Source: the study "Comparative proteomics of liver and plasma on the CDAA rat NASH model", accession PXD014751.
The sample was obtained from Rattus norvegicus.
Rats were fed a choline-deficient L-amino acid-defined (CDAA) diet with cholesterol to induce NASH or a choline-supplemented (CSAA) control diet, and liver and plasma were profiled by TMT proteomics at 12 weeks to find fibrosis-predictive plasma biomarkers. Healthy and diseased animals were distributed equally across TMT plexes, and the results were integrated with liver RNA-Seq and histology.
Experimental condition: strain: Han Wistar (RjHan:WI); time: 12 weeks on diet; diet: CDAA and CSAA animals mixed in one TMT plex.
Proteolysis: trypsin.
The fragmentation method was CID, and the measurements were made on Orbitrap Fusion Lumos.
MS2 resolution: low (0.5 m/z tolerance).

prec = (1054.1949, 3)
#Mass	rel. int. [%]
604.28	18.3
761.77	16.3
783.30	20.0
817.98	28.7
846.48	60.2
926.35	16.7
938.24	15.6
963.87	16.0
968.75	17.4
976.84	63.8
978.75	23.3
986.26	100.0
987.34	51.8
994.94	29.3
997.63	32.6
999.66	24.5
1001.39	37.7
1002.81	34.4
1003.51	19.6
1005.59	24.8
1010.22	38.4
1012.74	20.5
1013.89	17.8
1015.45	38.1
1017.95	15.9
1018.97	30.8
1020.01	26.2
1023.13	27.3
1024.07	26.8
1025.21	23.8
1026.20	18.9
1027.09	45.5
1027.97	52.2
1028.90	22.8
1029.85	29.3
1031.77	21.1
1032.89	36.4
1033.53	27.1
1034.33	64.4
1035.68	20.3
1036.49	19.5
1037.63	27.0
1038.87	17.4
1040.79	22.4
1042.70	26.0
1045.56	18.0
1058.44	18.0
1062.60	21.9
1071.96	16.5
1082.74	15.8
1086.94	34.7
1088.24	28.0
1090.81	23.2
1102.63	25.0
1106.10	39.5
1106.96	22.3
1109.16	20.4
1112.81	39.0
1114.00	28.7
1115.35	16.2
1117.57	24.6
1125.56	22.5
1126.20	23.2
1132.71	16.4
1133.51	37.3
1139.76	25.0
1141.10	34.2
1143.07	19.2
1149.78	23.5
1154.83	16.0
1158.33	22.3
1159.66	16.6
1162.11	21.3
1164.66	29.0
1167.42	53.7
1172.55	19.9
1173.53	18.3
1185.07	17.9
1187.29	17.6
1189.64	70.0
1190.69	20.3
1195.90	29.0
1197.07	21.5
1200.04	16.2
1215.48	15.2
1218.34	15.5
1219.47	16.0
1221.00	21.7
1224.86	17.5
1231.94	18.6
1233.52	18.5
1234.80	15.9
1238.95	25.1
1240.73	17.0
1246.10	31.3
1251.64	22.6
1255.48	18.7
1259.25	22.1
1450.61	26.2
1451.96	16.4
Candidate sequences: unassigned
Observed mass: 3159.563 Da